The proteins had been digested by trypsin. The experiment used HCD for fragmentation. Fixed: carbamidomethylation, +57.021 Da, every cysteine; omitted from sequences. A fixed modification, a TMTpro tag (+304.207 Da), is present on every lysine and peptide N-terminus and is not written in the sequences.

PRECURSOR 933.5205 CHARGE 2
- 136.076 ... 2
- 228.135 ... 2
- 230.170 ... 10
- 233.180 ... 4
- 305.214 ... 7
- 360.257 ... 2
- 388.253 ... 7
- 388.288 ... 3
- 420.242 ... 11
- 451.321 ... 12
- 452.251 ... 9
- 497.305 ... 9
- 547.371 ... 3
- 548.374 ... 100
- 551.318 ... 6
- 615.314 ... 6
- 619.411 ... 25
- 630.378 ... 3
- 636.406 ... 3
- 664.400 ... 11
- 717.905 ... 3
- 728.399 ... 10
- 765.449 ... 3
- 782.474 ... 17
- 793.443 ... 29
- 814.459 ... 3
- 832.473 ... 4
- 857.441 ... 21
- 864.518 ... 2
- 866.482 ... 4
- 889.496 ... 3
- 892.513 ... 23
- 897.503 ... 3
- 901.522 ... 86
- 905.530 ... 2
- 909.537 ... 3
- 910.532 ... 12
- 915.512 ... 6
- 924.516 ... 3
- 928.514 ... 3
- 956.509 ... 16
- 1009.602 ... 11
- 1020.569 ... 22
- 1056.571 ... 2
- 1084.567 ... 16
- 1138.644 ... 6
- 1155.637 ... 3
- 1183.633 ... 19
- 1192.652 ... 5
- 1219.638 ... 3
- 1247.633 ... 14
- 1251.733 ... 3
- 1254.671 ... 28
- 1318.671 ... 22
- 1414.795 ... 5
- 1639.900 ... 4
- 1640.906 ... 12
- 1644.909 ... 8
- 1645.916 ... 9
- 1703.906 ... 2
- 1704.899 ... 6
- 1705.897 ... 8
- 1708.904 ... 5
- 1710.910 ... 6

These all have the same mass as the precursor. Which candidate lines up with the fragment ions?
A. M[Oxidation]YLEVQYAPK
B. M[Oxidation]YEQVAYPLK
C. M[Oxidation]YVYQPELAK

Result: A, M[Oxidation]YLEVQYAPK.

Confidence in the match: high
Labelled peaks:
| m/z | ion |
|---|---|
| 451.32 | y1 +K |
| 548.37 | y2 +P |
| 619.41 | y3 +A |
| 782.47 | y4 +Y |
| 910.53 | y5 +Q |
| 1009.60 | y6 +V |
| 1138.64 | y7 +E |
| 1251.73 | y8 +L |
| 1414.80 | y9 +Y |
| 452.25 | b1 +M[Oxidation] |
| 615.31 | b2 +Y |
| 728.40 | b3 +L |
| 857.44 | b4 +E |
| 956.51 | b5 +V |
| 1084.57 | b6 +Q |
| 1247.63 | b7 +Y |
| 1318.67 | b8 +A |
| 765.45 | y4-NH3 |
| 551.32 | b2-CH4SO |
| 664.40 | b3-CH4SO |
| 793.44 | b4-CH4SO |
| 892.51 | b5-CH4SO |
| 1020.57 | b6-CH4SO |
| 1183.63 | b7-CH4SO |
| 1254.67 | b8-CH4SO |
| 928.51 | a5 |
| 1056.57 | a6 |
| 1219.64 | a7 |
| 901.52 | parent-CH4SO++ |
| 924.52 | parent-H2O++ |
| 228.14 | int VQ |
| 136.08 | immonium Y |
| 305.21 | tag ion |